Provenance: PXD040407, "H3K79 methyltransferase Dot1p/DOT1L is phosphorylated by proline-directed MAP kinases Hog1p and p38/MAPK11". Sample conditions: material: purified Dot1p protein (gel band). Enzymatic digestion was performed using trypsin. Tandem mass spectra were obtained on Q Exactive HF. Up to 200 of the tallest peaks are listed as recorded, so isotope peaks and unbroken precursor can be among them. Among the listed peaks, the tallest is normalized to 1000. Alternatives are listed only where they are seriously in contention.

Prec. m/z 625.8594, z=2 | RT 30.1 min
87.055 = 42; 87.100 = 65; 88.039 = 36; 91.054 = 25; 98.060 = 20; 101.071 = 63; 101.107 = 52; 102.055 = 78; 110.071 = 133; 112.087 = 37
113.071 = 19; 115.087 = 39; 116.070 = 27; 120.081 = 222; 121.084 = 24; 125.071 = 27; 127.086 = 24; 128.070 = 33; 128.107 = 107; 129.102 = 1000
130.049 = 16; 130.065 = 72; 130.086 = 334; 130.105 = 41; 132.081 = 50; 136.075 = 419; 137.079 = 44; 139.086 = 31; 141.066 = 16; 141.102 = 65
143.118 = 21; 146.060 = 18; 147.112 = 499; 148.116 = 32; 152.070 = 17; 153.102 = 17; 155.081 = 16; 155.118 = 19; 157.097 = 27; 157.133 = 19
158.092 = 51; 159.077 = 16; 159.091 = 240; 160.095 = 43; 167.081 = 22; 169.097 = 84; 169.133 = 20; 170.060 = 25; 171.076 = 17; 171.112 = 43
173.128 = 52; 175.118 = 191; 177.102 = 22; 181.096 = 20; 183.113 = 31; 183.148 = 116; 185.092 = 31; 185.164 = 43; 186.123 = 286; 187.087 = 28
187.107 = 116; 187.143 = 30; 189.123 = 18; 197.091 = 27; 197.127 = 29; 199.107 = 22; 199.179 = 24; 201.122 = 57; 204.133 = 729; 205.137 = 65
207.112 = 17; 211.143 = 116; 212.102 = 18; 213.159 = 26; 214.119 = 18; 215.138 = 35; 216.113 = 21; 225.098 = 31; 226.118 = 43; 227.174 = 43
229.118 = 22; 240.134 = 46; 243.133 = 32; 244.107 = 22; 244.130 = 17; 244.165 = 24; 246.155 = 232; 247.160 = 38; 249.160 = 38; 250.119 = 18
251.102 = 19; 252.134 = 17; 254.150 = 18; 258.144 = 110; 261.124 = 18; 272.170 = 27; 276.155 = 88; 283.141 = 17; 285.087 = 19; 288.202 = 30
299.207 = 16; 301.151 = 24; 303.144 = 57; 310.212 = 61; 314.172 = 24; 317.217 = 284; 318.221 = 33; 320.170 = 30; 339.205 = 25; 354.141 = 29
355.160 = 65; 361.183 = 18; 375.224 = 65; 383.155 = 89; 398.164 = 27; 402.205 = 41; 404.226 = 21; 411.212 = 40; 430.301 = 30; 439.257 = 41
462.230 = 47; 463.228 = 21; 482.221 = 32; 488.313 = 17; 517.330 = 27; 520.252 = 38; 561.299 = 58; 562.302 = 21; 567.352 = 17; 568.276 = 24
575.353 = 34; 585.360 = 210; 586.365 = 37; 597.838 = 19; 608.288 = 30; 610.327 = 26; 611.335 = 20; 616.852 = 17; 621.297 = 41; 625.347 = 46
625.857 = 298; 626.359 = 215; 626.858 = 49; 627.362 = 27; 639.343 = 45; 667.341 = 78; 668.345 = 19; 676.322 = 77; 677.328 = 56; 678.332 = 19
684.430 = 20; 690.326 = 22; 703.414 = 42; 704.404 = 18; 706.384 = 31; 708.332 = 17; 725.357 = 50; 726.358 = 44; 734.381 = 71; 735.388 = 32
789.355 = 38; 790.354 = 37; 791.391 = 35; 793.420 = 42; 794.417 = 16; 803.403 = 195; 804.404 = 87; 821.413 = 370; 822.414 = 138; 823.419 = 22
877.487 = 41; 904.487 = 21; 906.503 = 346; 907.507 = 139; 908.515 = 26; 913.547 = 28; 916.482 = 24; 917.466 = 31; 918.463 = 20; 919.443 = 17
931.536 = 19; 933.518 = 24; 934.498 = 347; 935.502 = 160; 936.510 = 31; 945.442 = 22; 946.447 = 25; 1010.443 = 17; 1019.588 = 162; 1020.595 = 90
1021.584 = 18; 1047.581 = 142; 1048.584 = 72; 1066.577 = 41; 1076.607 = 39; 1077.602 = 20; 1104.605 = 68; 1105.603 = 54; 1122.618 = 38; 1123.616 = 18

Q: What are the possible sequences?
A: YRAETLSILGK
ID confidence: very high

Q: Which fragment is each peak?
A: Imm-K (101.107) | Imm-E (102.055) | Imm-R-NH3 (112.087) | y1-H2O (129.102) | y1-NH3 (130.086) | Imm-Y (136.075) | Imm-Y M+1 (137.079) | y1 (147.112) | y1 M+1 (148.116) | y2-H2O (186.123) | y2-NH3 (187.107) | y2 (204.133) | y2 M+1 (205.137) | y3-H2O (299.207) | b2-NH3 (303.144) | y3 (317.217) | y3 M+1 (318.221) | b2 (320.170) | b7-H2O²⁺ (402.205) | b7²⁺ (411.212) | y4 (430.301) | y5 (517.330) | b4 (520.252) | p-H2O²⁺ (616.852) | b5 (621.297) | p²⁺ (625.857) | p²⁺ M+1 (626.359) | p²⁺ M+2 (626.858) | p²⁺ M+3 (627.362) | a6 (706.384) | b6 (734.381) | b6 M+1 (735.388) | a7 (793.420) | a7 M+1 (794.417) | b7-H2O (803.403) | b7-H2O M+1 (804.404) | b7 (821.413) | b7 M+1 (822.414) | b7 M+2 (823.419) | a8 (906.503) | a8 M+1 (907.507) | a8 M+2 (908.515) | b8-H2O (916.482) | b8-NH3 (917.466) | b8-NH3 M+1 (918.463) | y9 (931.536) | b8 (934.498) | b8 M+1 (935.502) | b8 M+2 (936.510) | a9 (1019.588) | a9 M+1 (1020.595) | b9 (1047.581) | b9 M+1 (1048.584) | a10 (1076.607) | a10 M+1 (1077.602) | b10 (1104.605) | b10 M+1 (1105.603)

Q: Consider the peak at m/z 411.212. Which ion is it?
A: Peak at m/z 411.212, assigned b7²⁺: the first 7 residues (YRAETLS), charge 2+.

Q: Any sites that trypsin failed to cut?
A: 1 altogether: after R2.